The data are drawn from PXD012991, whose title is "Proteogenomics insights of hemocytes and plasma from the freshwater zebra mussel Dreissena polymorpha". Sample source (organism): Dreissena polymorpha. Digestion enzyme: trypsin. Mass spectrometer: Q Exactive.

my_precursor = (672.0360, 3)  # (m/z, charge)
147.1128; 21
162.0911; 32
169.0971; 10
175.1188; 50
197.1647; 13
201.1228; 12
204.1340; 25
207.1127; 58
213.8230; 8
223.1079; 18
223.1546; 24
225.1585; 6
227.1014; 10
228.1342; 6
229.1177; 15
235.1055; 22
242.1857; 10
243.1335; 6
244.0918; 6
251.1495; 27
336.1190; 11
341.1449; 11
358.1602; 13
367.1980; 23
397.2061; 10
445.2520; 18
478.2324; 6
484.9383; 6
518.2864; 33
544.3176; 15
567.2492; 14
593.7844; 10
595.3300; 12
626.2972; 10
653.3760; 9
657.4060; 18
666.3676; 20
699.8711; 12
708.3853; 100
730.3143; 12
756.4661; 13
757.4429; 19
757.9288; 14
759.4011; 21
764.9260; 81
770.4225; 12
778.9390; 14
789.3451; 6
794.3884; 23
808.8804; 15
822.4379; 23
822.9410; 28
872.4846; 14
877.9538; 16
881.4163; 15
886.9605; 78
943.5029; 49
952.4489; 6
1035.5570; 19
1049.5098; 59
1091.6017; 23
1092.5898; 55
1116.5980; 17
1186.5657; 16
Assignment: KLEDLPENSVIGTSSLRR - 0.90
PTMs: none
Precursor mass error: +0.3 ppm
Explained intensity: 35%
Precursor neutral mass: 2013.086 Da
Order not fixed by the main ion series: P6-E7, N8-R17
Ion assignments: y1 = 175.1188, b2-NH3 = 225.1585, b2 = 242.1857, PEN internal = 341.1449, LED internal = 358.1602, y11 2+ = 595.3300, y13-NH3 2+ = 699.8711, y13 2+ = 708.3853, y14 2+ = 764.9260, y15 2+ = 822.4379, y15 2+ M+1 = 822.9410, y16-H2O 2+ = 877.9538, y16 2+ = 886.9605, y17 2+ = 943.5029
Likely also present: FSYGDASVHPASPAMQYGK (3+), giving y1 = 147.1128, y2 = 204.1340, b2 = 235.1055, y3 = 367.1980, y5 = 626.2972, y7 = 794.3884, y8 = 881.4163, y9 = 952.4489, y10 = 1049.5098, y11 = 1186.5657